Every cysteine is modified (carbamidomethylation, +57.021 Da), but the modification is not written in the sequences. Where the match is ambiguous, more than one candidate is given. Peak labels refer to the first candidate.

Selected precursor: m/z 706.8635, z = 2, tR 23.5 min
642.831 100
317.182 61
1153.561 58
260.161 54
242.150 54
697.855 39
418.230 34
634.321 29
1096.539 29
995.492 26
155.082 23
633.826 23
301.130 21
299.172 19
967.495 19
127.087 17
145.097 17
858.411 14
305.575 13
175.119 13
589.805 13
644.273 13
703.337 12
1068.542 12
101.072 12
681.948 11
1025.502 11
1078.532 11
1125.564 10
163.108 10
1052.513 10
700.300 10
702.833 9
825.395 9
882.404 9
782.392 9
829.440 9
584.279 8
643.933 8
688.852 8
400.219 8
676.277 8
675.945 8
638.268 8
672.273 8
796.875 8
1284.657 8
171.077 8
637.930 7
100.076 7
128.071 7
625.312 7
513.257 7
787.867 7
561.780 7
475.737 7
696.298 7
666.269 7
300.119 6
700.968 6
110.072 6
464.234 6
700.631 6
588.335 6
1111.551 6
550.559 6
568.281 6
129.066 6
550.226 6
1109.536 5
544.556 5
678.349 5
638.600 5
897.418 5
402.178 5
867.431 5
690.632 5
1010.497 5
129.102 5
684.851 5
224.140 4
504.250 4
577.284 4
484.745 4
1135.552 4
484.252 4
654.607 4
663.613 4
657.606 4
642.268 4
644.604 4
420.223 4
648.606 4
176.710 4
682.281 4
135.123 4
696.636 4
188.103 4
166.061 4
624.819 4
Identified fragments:
ion	m/z
a2	101.072
int(GP-CO)	127.087
b2	129.066
y1-H2O	129.102
int(GP)	155.082
int(P[+15.9949]G)	171.077
y2-H2O	242.150
y2	260.161
y3-H2O	299.172
int(P[+15.9949]GE)	300.119
y3	317.182
y4-H2O	400.219
y4	418.230
b13-H2O++	568.281
b13++	577.284
b6	584.279
y6	588.335
y13-NH3++	634.321
y13++	642.831
y14++	678.349
parent-H2O++	697.855
y9	829.440
b10	882.404
a11	967.495
b11	995.492
a12	1068.542
b12-H2O	1078.532
b12	1096.539
a13	1125.564
b13-H2O	1135.552
b13	1153.561
y13	1284.657
Ranking:
- GAP[+15.9949]GERGPSGLTGP[+15.9949]K - 65%
Neutral mass: 1411.712 Da

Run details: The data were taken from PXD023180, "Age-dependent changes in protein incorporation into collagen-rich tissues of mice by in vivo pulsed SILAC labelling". The biological material was derived from Mus musculus. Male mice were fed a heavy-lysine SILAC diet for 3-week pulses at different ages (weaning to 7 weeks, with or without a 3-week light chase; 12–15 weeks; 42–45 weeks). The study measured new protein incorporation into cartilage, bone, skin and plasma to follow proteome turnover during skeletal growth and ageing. Conditions of this sample: treatment: pulsed SILAC heavy lysine diet. For digestion, trypsin was used. The spectra were recorded with HCD fragmentation.